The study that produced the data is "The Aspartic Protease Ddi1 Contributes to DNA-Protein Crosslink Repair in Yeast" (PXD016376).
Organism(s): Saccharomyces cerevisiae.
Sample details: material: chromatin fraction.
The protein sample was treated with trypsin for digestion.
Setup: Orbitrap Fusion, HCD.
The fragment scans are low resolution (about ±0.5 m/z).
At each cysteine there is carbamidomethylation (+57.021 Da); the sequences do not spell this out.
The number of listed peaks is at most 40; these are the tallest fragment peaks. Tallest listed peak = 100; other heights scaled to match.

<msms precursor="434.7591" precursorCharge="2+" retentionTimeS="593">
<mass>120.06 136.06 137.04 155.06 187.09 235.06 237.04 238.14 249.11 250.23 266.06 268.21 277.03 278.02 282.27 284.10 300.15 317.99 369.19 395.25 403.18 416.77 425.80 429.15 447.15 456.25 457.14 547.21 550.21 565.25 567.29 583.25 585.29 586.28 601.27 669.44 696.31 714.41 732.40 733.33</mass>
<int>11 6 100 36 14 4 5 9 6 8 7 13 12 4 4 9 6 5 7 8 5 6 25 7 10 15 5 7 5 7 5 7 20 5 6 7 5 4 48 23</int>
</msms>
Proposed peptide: K(+8)FESTLK(+8) 99%
Modified residues: a heavy SILAC label on K1 and a heavy SILAC label on K7
Elemental formula: C27[13C]12H65N5[15N]4O12
Theoretical neutral mass: 867.5037 Da
Cleavages seen: 6 of 6
From protein: Polyol phosphate phosphatase PYP1 (PYP1, P53981)
Position in protein: 160-166
Observed mass: 867.504 Da
Assigned peaks:
155.06 y1
268.21 y2
369.19 y3
456.25 y4
585.29 y5
732.40 y6
284.10 b2
601.27 b5
137.04 y1-H2O
250.23 y2-H2O
567.29 y5-H2O
266.06 b2-H2O
395.25 b3-H2O
583.25 b5-H2O
696.31 b6-H2O
425.80 prec-H2O^2
120.06 immonium F
457.14 y4 13C
586.28 y5 13C
733.33 y6 13C